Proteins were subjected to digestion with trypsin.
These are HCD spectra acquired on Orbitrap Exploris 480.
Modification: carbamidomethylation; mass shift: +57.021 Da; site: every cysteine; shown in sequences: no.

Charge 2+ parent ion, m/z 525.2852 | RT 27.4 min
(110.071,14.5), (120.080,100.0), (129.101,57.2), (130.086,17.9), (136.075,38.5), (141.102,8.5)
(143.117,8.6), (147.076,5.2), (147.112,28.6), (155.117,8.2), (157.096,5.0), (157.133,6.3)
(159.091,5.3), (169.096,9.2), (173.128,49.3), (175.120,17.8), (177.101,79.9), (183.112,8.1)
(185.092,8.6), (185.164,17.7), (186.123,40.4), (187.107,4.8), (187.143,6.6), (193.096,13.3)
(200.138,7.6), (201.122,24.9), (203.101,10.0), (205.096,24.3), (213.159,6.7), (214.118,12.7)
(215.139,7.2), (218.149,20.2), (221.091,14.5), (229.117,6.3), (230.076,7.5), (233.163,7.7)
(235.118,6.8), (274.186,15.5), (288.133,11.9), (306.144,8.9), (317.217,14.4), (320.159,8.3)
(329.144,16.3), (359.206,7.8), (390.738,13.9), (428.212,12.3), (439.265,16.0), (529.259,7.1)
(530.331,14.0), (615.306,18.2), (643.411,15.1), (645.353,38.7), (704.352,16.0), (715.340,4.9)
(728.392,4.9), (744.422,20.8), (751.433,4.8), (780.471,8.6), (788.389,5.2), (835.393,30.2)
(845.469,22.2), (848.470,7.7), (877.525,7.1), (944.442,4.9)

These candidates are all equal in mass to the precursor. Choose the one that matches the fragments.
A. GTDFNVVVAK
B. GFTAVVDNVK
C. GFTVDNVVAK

Candidate C.

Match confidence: very high
Peaks accounted for: 120.080 [Imm-F], 177.101 [a2], 129.101 [y1-H2O], 186.123 [internal-NV-CO], 645.353 [y6], 147.112 [y1], 201.122 [y2-NH3], 205.096 [b2], 845.469 [y8], 744.422 [y7], 218.149 [y2], 130.086 [y1-NH3], 329.144 [internal-VDN], 317.217 [y3], 530.331 [y5], 214.118 [internal-NV], 428.212 [internal-VDNV], 288.133 [b3-H2O], 306.144 [b3], 200.138 [y2-H2O], 230.076 [internal-DN], 715.340 [b7-H2O]